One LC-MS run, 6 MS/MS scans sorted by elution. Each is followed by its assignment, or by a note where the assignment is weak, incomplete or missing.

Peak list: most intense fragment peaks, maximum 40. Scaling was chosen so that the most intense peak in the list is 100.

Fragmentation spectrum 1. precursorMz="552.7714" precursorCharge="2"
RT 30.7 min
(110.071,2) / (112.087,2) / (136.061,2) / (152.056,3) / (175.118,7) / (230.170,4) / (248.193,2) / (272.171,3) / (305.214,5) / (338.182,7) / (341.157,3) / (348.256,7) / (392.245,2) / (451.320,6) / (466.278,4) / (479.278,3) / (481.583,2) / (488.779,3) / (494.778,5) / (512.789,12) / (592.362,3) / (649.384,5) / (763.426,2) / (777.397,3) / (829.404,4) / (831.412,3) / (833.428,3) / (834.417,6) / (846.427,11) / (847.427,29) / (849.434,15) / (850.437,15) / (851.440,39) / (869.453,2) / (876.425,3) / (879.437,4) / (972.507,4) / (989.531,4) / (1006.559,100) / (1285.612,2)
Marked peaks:
y1 +R 175.118
b1 +[TMTpro]-S 392.245
b2 +S 479.278
b3 +L 592.362
b4 +G 649.384
b5 +N 763.426
Imm-R-NH3 112.087
whole tag 305.214
Best hit: [TMTpro]-SSLGNS[Phospho]R (prob. 90%)
Monoisotopic mass: 1103.5297 Da; Explained intensity: 8%; Backbone bonds with an ion: 6 of 6; Organism: Mus musculus; Neutral mass: 1103.528 Da; Residues the ladder does not order: none

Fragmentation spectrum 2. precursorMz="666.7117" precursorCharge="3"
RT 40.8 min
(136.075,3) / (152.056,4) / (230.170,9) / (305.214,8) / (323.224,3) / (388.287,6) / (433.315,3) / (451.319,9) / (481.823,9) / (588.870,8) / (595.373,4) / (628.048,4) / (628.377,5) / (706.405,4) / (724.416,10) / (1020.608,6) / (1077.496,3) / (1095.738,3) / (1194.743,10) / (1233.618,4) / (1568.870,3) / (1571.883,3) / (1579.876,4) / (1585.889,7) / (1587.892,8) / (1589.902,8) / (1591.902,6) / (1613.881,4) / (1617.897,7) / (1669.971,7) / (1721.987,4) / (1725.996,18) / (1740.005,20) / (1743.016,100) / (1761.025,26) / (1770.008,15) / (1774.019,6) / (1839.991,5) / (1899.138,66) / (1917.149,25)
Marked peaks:
y1 +K[TMTpro] 451.319
y3 +GS 595.373
y4 +E 724.416
y4-H2O 706.405
b3-H3PO4²⁺ 481.823
b5-H3PO4²⁺ 588.870
a1 433.315
whole tag 305.214
Best hit: [TMTpro]-RK[TMTpro]S[Phospho]VDEGSK[TMTpro] (prob. 90%)
Monoisotopic mass: 1997.1128 Da; Explained intensity: 12%; Backbone bonds with an ion: 3 of 8; Organism: Mus musculus; Neutral mass: 1997.113 Da; Residues the ladder does not order: R1-D5, G7-S8

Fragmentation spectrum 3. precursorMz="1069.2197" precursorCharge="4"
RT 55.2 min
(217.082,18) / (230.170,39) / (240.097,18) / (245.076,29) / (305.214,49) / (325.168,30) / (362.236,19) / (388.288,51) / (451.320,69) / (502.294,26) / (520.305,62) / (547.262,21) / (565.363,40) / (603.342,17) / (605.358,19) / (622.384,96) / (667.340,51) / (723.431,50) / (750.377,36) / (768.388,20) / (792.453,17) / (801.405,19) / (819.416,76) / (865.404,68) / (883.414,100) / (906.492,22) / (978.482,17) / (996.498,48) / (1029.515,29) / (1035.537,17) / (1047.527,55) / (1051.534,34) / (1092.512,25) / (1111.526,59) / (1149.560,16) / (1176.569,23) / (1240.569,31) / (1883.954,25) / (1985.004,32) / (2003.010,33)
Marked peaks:
y1 +K[TMTpro] 451.320
y2 +N 565.363
y3 +G 622.384
y4 +T 723.431
y14²⁺ 1092.512
b1 +[TMTpro]-G 362.236
b3 +GT 520.305
b4 +M[Oxidation] 667.340
b5 +T 768.388
b6 +D 883.414
b7 +L 996.498
b8 +D 1111.526
b9 +E 1240.569
y3-NH3 605.358
y5-H3PO4 792.453
y6-H3PO4 906.492
y7-H3PO4 1035.537
y12-H3PO4 1883.954
y13-H3PO4 1985.004
b3-H2O 502.294
b4-CH4SO 603.342
b5-H2O 750.377
b6-CH4SO 819.416
b6-H2O 865.404
b7-H2O 978.482
b8-CH4SO 1047.527
b9-CH4SO 1176.569
internal TD 217.082
internal DE 245.076
whole tag 305.214
Best hit: [TMTpro]-GGTM[Oxidation]TDLDEQDDESM[Oxidation]ETTGK[TMTpro]DEDENS[Phospho]TGNK[TMTpro] (prob. 98%)
Monoisotopic mass: 4272.8505 Da; Explained intensity: 81%; Backbone bonds with an ion: 13 of 29; Organism: Mus musculus; Neutral mass: 4272.850 Da; Residues the ladder does not order: G2-T3, Q10-E16, T17-S26

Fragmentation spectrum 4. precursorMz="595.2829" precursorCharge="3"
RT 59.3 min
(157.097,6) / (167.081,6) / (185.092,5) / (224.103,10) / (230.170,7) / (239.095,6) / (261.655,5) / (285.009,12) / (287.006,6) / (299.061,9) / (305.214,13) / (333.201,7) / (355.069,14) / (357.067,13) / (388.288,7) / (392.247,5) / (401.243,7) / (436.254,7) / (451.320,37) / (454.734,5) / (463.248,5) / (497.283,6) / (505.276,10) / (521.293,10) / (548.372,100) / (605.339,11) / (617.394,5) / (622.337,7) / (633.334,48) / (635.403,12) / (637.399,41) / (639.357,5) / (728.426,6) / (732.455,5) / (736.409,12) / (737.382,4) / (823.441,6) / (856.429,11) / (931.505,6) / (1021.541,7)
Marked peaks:
y1 +K[TMTpro] 451.320
y2 +P 548.372
y3 +S 635.403
y4 +P 732.455
b1 +[TMTpro]-M 436.254
y3-H2O 617.394
y5-H3PO4²⁺ 401.243
b2-H3PO4 505.276
b3-H3PO4 633.334
internal PS-CO 157.097
internal PS-H2O 167.081
internal PS 185.092
whole tag 305.214
Best hit: [TMTpro]-MS[Phospho]QPGS[Phospho]PSPK[TMTpro] (prob. 98%)
Monoisotopic mass: 1782.8274 Da; Explained intensity: 52%; Backbone bonds with an ion: 5 of 9; Organism: Mus musculus; Neutral mass: 1782.827 Da; Residues the ladder does not order: S2-S6

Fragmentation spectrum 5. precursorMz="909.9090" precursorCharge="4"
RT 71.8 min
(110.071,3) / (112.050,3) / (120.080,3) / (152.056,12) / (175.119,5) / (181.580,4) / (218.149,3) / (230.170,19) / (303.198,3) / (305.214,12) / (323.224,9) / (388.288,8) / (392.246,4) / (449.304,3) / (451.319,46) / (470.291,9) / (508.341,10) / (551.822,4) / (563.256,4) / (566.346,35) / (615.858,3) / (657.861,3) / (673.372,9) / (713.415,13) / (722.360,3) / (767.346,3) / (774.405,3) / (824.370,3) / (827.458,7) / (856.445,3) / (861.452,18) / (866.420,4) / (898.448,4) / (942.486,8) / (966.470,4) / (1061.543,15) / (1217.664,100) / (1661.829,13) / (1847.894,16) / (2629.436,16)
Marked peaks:
y1 +K[TMTpro] 451.319
y2 +D 566.346
y3 +F 713.415
y4 +N 827.458
y5 +D 942.486
b1 +[TMTpro]-S 392.246
b3²⁺ +K[TMTpro]D 470.291
b4²⁺ +Y 551.822
b5 +D 1217.664
b6²⁺ +P 657.861
b9-H3PO4 1661.829
b11-H3PO4 1847.894
Imm-F 120.080
whole tag 305.214
Best hit: [TMTpro]-SK[TMTpro]DYDPYS[Phospho]DGETC[Carbamidomethyl]SQGSEDNFDK[TMTpro] (prob. 70%) / [TMTpro]-SK[TMTpro]DYDPYSDGETC[Carbamidomethyl]S[Phospho]QGSEDNFDK[TMTpro] (prob. 10%) / [TMTpro]-SK[TMTpro]DYDPYSDGETC[Carbamidomethyl]SQGS[Phospho]EDNFDK[TMTpro] (prob. 10%)
Organism: Mus musculus; Neutral mass: 3635.607 Da

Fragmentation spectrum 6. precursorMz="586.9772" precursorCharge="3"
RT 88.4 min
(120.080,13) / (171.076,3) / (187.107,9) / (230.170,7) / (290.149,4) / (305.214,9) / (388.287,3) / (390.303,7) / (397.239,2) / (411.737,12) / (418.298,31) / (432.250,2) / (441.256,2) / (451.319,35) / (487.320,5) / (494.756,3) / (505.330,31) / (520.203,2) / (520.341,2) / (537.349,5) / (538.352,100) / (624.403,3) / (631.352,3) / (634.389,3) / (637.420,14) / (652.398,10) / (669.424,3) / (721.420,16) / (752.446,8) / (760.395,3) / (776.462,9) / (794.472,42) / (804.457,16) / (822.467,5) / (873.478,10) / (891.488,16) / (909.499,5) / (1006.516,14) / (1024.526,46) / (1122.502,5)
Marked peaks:
y1 +K[TMTpro] 451.319
y2 +S 538.352
y3 +V 637.420
y4 +D 752.446
b1 +[TMTpro]-I 418.298
b2 +S 505.330
b3 +F 652.398
b7 1122.502
y2-H2O 520.341
b2-H2O 487.320
b3-H2O 634.389
b4-H3PO4 721.420
b5-H3PO4 822.467
b6-H3PO4 909.499
b7-H3PO4 1024.526
a1 390.303
a3 624.403
internal VS 187.107
Imm-F 120.080
whole tag 305.214
Best hit: [TMTpro]-ISFS[Phospho]TSDVSK[TMTpro] (prob. 90%) / [TMTpro]-ISFST[Phospho]SDVSK[TMTpro] (prob. 10%)
Monoisotopic mass: 1757.9098 Da; Explained intensity: 68%; Backbone bonds with an ion: 7 of 9; Organism: Mus musculus; Neutral mass: 1757.910 Da; Residues the ladder does not order: S4-S6

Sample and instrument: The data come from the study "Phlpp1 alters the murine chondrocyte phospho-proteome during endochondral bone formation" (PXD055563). Taxonomy: Mus musculus. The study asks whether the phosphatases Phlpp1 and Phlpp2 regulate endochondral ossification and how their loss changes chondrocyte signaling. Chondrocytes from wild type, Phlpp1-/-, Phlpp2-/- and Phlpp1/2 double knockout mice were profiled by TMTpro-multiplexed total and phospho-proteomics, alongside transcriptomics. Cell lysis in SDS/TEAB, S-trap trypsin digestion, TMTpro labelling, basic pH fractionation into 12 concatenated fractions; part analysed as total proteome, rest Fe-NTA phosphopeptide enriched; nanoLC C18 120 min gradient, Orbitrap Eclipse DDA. Peptides were produced with trypsin as the protease.